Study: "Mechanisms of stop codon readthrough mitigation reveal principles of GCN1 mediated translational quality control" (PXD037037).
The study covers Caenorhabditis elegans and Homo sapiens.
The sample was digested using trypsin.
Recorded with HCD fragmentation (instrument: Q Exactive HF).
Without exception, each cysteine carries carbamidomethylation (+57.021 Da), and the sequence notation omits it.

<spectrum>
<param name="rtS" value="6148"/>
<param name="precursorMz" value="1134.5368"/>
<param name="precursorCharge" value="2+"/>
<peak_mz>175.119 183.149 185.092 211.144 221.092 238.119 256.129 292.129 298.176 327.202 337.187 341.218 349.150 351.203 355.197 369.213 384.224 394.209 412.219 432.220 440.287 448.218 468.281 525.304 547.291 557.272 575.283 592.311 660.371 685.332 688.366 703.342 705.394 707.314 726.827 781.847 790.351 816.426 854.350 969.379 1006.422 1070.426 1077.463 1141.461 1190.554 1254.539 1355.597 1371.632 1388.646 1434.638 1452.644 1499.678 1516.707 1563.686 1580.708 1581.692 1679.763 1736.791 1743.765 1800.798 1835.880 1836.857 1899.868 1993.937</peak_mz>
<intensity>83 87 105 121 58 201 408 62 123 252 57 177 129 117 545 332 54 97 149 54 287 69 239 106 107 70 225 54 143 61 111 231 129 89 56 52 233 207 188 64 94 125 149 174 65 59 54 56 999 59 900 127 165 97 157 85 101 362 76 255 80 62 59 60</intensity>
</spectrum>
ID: IPSAVGYQPTLATDM[+15.9949]GSMQER
Confidence: fairly high
Not ruled out: none found
Modifications: oxidation on M15 | Calculated monoisotopic mass: 2267.0562 Da | Precursor mass error: +1.2 ppm | Explained intensity: 84% | Bond coverage: 16 of 20 | Protein match: ATP synthase subunit beta, mitochondrial (atp-2, P46561) | Location: 334-354 | Residues whose order the peaks leave open: I1-P2, G16-M18, Q19-E20
Fragment assignments: {"175.119": "y1", "432.220": "y3", "707.314": "y6", "854.350": "y7", "969.379": "y8", "1070.426": "y9", "1141.461": "y10", "1254.539": "y11", "1355.597": "y12", "1452.644": "y13", "726.827": "y13 2+", "1580.708": "y14", "1743.765": "y15", "1800.798": "y16", "1899.868": "y17", "211.144": "b2", "298.176": "b3", "369.213": "b4", "468.281": "b5", "525.304": "b6", "688.366": "b7", "816.426": "b8", "1836.857": "b18", "790.351": "y7-CH4SO", "1006.422": "y9-CH4SO", "1077.463": "y10-CH4SO", "1190.554": "y11-CH4SO", "1388.646": "y13-CH4SO", "1434.638": "y13-H2O", "1516.707": "y14-CH4SO", "1563.686": "y14-NH3", "781.847": "y14-H2O 2+", "1679.763": "y15-CH4SO", "1736.791": "y16-CH4SO", "1993.937": "y19-CH4SO", "351.203": "b4-H2O", "183.149": "a2", "341.218": "a4", "440.287": "a5", "660.371": "a7", "238.119": "int. PSA-H2O", "256.129": "int. PSA", "349.150": "int. GYQ", "355.197": "int. PSAV", "412.219": "int. PSAVG", "448.218": "int. VGYQ", "575.283": "int. PSAVGY"}